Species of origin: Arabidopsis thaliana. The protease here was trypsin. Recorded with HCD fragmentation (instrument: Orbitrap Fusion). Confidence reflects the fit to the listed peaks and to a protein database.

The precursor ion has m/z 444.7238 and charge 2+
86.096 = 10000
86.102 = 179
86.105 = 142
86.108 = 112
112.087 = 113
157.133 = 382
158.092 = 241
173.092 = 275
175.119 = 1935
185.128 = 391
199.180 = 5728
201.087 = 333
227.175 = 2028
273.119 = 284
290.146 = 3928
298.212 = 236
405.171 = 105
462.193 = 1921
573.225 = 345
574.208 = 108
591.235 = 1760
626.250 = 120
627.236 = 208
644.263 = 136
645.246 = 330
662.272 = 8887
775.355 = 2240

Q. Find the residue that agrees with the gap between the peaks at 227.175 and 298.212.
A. Delta = 71.037; match: alanine (A) (residue mass 71.037).

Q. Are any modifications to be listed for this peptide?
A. None to report.

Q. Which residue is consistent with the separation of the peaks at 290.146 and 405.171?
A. The difference is 115.025, which corresponds to aspartate (D), residue mass 115.027.

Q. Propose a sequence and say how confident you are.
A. ILAEGDDR
Confidence: very strong, 99%

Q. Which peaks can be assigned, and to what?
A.
mz,ion
86.10,imm(L/I)
112.09,imm(R-17)
157.13,LA-28 internal
158.09,y1-17
173.09,AE-28 internal
175.12,y1
185.13,LA internal
199.18,a2
201.09,AE internal
227.18,b2
273.12,y2-17
290.15,y2
298.21,b3
405.17,y3
462.19,y4
573.23,y5-18
574.21,y5-17
591.24,y5
644.26,y6-18
645.25,y6-17
662.27,y6
775.36,y7

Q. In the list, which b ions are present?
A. b2 and b3.